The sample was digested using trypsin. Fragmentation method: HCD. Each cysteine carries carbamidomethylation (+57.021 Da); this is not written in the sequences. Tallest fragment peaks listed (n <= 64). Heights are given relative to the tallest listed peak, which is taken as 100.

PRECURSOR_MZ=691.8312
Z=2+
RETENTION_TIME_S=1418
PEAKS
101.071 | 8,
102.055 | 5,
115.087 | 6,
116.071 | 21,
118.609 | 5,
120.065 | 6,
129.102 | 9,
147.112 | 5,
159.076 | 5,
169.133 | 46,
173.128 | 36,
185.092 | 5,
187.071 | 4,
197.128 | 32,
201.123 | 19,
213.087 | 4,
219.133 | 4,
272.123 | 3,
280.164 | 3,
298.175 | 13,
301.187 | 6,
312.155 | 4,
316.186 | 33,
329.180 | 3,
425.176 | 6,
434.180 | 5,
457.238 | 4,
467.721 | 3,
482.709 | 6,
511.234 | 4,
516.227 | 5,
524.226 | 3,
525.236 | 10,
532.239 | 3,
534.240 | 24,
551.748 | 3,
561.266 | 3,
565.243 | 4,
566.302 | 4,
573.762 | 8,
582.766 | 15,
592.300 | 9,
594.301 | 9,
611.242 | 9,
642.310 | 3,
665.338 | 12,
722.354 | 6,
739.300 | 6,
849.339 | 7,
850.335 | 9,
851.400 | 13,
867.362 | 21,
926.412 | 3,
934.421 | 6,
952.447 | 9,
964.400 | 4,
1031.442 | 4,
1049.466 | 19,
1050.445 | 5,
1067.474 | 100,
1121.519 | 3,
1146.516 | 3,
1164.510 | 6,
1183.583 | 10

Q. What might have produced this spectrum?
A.
#1 TVQQHAGETDPVT: 99%

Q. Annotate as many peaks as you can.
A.
imm(Q): 101.071
y1-H2O: 102.055
y1: 120.065
int GE-CO: 159.076
int PV-CO: 169.133
a2: 173.128
int DP-CO: 185.092
int GE: 187.071
int PV: 197.128
b2: 201.123
int DP: 213.087
y2: 219.133
y3-H2O: 298.175
a3: 301.187
b3-NH3: 312.155
y3: 316.186
b3: 329.180
b4: 457.238
b9-H2O++: 467.721
b10-H2O++: 525.236
b10++: 534.240
a5: 566.302
b11-H2O++: 573.762
b11++: 582.766
b5: 594.301
b6: 665.338
b7: 722.354
b8: 851.400
y9: 926.412
b9: 952.447
b10-H2O: 1049.466
b10-NH3: 1050.445
b10: 1067.474
b11-H2O: 1146.516

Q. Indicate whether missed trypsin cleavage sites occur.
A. No missed sites.

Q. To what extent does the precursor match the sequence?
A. Against the calculated m/z of 691.8310, the error is +0.3 ppm.